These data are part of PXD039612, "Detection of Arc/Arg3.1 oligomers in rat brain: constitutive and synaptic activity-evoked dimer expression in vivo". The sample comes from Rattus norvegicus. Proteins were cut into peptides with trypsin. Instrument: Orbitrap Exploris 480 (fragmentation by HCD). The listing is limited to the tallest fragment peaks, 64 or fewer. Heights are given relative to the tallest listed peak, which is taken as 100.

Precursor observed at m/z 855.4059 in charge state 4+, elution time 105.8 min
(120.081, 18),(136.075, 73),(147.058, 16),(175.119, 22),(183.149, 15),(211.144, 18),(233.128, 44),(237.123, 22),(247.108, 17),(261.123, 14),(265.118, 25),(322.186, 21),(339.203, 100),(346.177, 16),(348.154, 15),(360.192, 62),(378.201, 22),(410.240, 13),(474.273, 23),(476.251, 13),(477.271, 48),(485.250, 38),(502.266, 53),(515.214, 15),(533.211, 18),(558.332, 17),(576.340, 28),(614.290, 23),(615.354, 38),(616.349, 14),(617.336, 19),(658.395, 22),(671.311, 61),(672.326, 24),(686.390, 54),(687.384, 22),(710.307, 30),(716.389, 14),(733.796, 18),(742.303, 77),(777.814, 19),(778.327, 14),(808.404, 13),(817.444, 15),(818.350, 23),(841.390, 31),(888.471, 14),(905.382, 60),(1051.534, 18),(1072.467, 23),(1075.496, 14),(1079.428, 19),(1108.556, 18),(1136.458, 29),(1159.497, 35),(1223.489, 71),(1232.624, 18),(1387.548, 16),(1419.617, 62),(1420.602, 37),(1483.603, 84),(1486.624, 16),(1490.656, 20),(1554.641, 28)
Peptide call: YTIVVSATASDAAPLQYLAPYSGC[+71.0371]SM[+15.9949]GEYFR
Confidence: probable, 90%
Elemental formula: C153H228N36O49S2 | Monoisotopic mass: 3417.5897 Da | Precursor mass error: +1.4 ppm | Intensity explained: 74% | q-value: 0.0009 | Measured neutral mass: 3417.594 Da | Order not fixed by the main ion series: Y1-T2, S6-D11, A12-L18, P20-Y21
Peak annotations: 120.08: immonium F | 136.08: immonium Y | 175.12: y1 | 183.15: PL-CO internal | 211.14: PL internal | 233.13: PY-CO internal | 237.12: a2 | 247.11: b2-H2O | 261.12: PY internal | 265.12: b2 | 322.19: y2 | 339.20: PLQ internal | 348.15: PYS internal | 360.19: b3-H2O | 378.20: b3 | 410.24: APLQ internal | 476.25: QYLA internal | 477.27: b4 | 485.25: y3 | 502.27: PLQY internal | 558.33: b5-H2O | 576.34: b5 | 614.29: y4 | 615.35: PLQYL internal | 671.31: y5 | 686.39: PLQYLA internal | 710.31: y12-CH4SO(2+) | 716.39: b7-H2O | 733.80: y12-NH3(2+) | 742.30: y12(2+) | 777.81: y13(2+) | 817.44: b8-H2O | 818.35: y6 | 888.47: b9-H2O | 905.38: y7 | 1079.43: y8 | 1108.56: b11 | 1136.46: y9 | 1223.49: y10 | 1232.62: b13-H2O | 1483.60: y12 | 1554.64: y13